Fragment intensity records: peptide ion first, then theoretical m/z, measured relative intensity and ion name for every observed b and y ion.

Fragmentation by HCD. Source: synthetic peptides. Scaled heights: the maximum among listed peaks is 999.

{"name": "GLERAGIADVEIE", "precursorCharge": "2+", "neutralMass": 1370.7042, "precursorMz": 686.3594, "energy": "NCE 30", "mz": [148.060,171.113,261.145,300.155,390.187,442.235,456.257,491.769,527.294,556.291,584.315,697.399,768.436,883.463,982.532,1111.574,1224.658], "ab": [260,40,420,20,30,170,40,110,30,80,40,120,120,569,240,999,40], "label": ["y1+","b2+","y2+","b3+","y3+","b9++","b4+","b10++","b5+","b11++","b6+","b7+","b8+","b9+","b10+","b11+","b12+"]}

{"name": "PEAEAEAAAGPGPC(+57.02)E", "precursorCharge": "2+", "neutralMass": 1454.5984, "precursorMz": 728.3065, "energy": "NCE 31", "mz": [148.060,227.103,298.140,308.091,405.144,427.182,462.165,498.219,559.218,616.240,627.262,687.277,698.299,758.314,769.336,829.351,840.373,897.395,1051.469], "ab": [340,260,280,170,789,330,210,250,999,819,230,190,220,100,250,40,110,140,80], "label": ["y1+","b2+","b3+","y2+","y3+","b4+","y4+","b5+","y5+","y6+","b6+","y7+","b7+","y8+","b8+","y9+","b9+","b10+","b12+"]}

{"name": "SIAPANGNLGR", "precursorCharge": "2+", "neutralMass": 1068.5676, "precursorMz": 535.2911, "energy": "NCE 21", "mz": [201.123,272.160,399.714,435.233,516.289,630.332,701.369,798.422,869.459], "ab": [210,220,999,749,20,30,20,390,150], "label": ["b2+","b3+","y8++","y9++","y5+","y6+","y7+","y8+","y9+"]}

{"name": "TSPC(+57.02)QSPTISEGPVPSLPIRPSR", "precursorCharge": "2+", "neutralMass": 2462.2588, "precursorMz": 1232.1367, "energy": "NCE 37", "mz": [175.119,189.087,262.151,286.140,359.204,446.170,515.305,574.229,609.870,638.380,661.261,725.442,746.418,758.314,802.960,838.526,859.361,902.010,945.526,972.445,1009.555,1022.611,1089.570,1138.097,1181.613,1218.732,1275.753,1404.796,1441.663,1491.828,1604.912,1803.012], "ab": [689,70,42,70,999,141,127,98,98,549,253,366,155,56,70,155,70,718,408,98,155,366,84,802,169,141,661,84,56,155,70,98], "label": ["y1+","b2+","y2+","b3+","y3+","b4+","y4+","b5+","y11++","y12++","b6+","y6+","y14++","b7+","y15++","y7+","b8+","y17++","y18++","b9+","y19++","y9+","y20++","y21++","y22++","y11+","y12+","y13+","b14+","y14+","y15+","y17+"]}

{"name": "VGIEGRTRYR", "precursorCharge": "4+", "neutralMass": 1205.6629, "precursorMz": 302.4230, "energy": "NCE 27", "mz": [175.119,270.156,313.170,338.182,350.865,369.872,404.730,469.252], "ab": [20,80,20,20,100,999,40,140], "label": ["y1+","y6+++","y7+++","y2+","y8+++","y9+++","y6++","y7++"]}

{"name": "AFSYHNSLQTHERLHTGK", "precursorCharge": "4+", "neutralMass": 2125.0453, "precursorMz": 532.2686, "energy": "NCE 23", "mz": [219.113,539.791,553.289,603.821,607.643,636.654,685.677,760.900], "ab": [83,33,67,67,50,999,183,33], "label": ["b2+","y9++","y14+++","y10++","y15+++","y16+++","y17+++","y13++"]}

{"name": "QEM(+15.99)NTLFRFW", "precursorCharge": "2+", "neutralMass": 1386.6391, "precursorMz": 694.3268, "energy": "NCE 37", "mz": [205.097,258.108,352.166,508.267,592.282,655.335,768.419,869.467,983.510,1130.545], "ab": [390,270,260,649,100,999,889,450,719,120], "label": ["y1+","b2+","y2+","y3+","b9++","y4+","y5+","y6+","y7+","y8+"]}